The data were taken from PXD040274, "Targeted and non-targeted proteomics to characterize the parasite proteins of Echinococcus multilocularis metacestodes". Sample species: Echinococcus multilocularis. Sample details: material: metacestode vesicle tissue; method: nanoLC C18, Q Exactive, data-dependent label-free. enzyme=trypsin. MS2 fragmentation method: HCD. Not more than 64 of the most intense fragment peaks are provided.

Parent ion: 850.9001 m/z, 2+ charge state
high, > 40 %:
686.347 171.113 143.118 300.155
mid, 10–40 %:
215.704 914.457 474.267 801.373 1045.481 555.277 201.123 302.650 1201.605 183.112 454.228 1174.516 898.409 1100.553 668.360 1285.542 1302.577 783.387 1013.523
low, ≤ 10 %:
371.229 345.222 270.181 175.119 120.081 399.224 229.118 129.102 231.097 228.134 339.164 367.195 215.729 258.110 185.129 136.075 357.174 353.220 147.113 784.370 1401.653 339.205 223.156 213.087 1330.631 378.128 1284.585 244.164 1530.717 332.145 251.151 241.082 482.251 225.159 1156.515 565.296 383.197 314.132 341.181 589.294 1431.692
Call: AVEVQEFDDITSGYK, probability 0.90
PTMs: none
Chemical formula: C75H113N17O28
Bonds covered: 12 of 14
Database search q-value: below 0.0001
Protein match: Phosphatase 2a inhibitor i2pp2a (EmuJ_000465500, A0A068XZ08)
Position in protein: 142-156
Peak labels: 171.113 b2+; 143.118 a2+; 300.155 b3+; 1045.481 y9+; 555.277 y5+; 201.123 VE-CO internal; 454.228 y4+; 1174.516 y10+; 898.409 y8+; 668.360 y6+; 1285.542 y11-NH3+; 1302.577 y11+; 783.387 y7+; 371.229 a4+; 120.081 imm. F; 399.224 b4+; 229.118 VE internal; 129.102 y1-H2O+; 228.134 VQ internal; 339.164 EVQ-H2O internal; 367.195 y3+; 258.110 QE internal; 136.075 imm. Y; 357.174 EVQ internal; 147.113 y1+; 1401.653 y12+; 378.128 FDD internal; 1284.585 y11-H2O+; 1156.515 y10-H2O+; 383.197 y7-H2O++